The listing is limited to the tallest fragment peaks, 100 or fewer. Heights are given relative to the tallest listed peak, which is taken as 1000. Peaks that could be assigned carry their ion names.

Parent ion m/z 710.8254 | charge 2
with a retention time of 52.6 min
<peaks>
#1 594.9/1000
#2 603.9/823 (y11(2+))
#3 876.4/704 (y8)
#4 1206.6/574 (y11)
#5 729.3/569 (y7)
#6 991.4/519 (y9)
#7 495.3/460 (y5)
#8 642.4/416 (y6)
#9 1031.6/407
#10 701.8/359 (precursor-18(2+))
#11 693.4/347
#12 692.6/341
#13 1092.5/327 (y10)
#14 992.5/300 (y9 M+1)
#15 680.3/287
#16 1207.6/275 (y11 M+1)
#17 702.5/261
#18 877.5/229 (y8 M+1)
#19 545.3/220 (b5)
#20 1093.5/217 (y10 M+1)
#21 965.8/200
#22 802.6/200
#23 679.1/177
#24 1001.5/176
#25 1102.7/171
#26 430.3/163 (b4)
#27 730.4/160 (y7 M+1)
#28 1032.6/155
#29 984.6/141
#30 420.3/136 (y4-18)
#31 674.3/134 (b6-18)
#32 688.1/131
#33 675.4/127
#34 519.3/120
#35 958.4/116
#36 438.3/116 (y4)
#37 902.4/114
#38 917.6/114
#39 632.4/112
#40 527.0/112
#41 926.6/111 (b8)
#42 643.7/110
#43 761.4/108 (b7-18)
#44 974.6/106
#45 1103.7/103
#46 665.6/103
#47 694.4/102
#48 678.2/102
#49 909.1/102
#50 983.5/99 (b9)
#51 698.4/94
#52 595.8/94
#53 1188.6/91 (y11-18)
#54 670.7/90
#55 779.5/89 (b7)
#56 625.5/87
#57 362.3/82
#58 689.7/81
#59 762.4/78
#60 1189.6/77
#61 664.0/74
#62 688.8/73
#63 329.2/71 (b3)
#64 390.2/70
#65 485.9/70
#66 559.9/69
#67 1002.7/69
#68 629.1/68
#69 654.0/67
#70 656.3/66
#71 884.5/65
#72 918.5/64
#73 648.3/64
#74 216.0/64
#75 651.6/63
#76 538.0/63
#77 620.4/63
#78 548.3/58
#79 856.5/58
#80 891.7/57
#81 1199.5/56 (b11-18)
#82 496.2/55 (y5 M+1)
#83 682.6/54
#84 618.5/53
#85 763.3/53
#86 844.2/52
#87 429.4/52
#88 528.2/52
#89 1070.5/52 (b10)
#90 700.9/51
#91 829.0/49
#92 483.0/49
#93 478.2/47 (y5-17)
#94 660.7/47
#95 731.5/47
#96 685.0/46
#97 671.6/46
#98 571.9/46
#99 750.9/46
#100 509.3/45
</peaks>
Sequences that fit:
- TLNTDFSFGSM[+15.9949]GK: 0.99
Calculated mass: 1419.6340 Da | Explained intensity: 48% | Bond coverage: 9 of 12 | Observed mass: 1419.636 Da

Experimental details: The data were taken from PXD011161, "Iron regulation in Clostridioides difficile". The specimen is from Clostridioides difficile 050-P50-2011. The study examines how Clostridioides difficile adapts to iron limitation and what role the ferric uptake regulator Fur plays, using transcriptomics, proteomics and metabolomics. Wild type and a fur mutant were grown in minimal medium with low (0.2 µM) or high (15 µM) iron and harvested in exponential phase. Conditions of this sample: material: cells (cytoplasmic proteome); genotype: wild type; treatment: high iron; dose: 15 µM iron; time: exponential growth phase; medium: Clostridium difficile minimal medium (CDMM). The peptides come from proteins digested with trypsin. Instrument and fragmentation method: LTQ Orbitrap Elite, CID. MS2 resolution: low (0.5 m/z tolerance).